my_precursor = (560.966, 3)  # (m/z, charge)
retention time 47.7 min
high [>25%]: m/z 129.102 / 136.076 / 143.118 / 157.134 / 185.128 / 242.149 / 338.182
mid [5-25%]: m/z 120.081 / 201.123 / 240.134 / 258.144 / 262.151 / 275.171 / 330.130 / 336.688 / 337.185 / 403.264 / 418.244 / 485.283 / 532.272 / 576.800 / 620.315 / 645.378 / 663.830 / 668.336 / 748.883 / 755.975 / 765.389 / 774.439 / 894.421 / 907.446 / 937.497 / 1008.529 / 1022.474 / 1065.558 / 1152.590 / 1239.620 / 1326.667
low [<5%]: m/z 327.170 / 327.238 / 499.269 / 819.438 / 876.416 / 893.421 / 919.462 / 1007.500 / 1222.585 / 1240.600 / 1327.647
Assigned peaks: y2 +QK at 275.171, y3 +K at 403.264, y6 +EEL at 774.439, y7 +Y at 937.497, y8 +A at 1008.529, y9 +G at 1065.558, y10 +S at 1152.590, y10²⁺ at 576.800, y11 +S at 1239.620, y11²⁺ at 620.315, y12²⁺ +S at 663.830, y14²⁺ +GL at 748.883, b2 +AL at 185.128, b3 +G at 242.149, b10 at 907.446, y1-H2O at 129.102, y2-NH3 at 258.144, y11-NH3 at 1222.585, a2 at 157.134, internal-LS at 201.123, immonium Y at 136.076
First choice: ALGLSSSGAYEELKQK, 0.99
Elemental formula: C73H121N19O26 | Monoisotopic mass: 1679.8730 Da | Intensity explained: 62% | Bond coverage: 11 of 15 | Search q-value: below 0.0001 | From protein: Protein TASOR (Tasor, Q69ZR9) | Location: 789-804 | Taxon: Mus musculus

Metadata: Taxon: Mus musculus. Experimental condition: material: nuclear extract; extract: GFP-trap immunoprecipitate. Digestion protease: trypsin. MS/MS on Q Exactive HF-X, fragmentation by HCD.